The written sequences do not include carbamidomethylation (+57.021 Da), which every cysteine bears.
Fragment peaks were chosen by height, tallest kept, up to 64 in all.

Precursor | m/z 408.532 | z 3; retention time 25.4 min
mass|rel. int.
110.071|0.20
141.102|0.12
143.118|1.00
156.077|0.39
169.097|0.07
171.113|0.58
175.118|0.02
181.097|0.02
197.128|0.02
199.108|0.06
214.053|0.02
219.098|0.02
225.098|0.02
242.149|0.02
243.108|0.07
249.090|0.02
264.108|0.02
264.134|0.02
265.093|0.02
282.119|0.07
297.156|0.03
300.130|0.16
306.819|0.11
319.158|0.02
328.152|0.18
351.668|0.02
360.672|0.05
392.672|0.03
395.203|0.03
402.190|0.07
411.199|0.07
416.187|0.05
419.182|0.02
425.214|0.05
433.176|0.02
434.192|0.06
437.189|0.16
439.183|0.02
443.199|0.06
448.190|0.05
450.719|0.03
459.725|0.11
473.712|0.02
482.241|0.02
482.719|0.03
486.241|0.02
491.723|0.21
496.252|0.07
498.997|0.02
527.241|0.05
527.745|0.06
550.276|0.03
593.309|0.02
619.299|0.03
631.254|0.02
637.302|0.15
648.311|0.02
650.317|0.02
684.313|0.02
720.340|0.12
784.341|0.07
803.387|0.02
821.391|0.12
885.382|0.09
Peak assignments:
156.077 y1 +H
243.108 y2 +S
300.130 y3 +G
437.189 y4 +H
219.098 y4^2
550.276 y5 +L
637.302 y6 +S
319.158 y6^2
784.341 y7 +M(+15.99)
392.672 y7^2
885.382 y8 +T
443.199 y8^2
491.723 y9^2 +P
328.152 y9^3
527.241 y10^2 +A
171.113 b2 +AV
242.149 b3 +A
225.098 y2-H2O
282.119 y3-H2O
419.182 y4-H2O
619.299 y6-H2O
720.340 y7-CH4SO
360.672 y7-CH4SO^2
821.391 y8-CH4SO
411.199 y8-CH4SO^2
434.192 y8-H2O^2
459.725 y9-CH4SO^2
482.719 y9-H2O^2
482.241 b10-H2O^2
143.118 a2
141.102 int(AP-CO)
169.097 int(AP)
181.097 int(PT-H2O)
199.108 int(PT)
249.090 int(TM(+15.99))
395.203 int(SLHG)
433.176 int(PTM(+15.99)S)
110.071 H immonium
527.745 y10^2+i
Possible peptides:
1. AVAPTM(+15.99)SLHGSH, probability 99%
Theoretical neutral mass: 1222.5765 Da
Intensity explained: 86%
Bond coverage: 10 of 11
Protein: Transcription cofactor vestigial-like protein 4 (VGLL4, Q14135)
Measured neutral mass: 1222.574 Da

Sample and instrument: The sample under study is from Homo sapiens. The peptide ions were fragmented by HCD.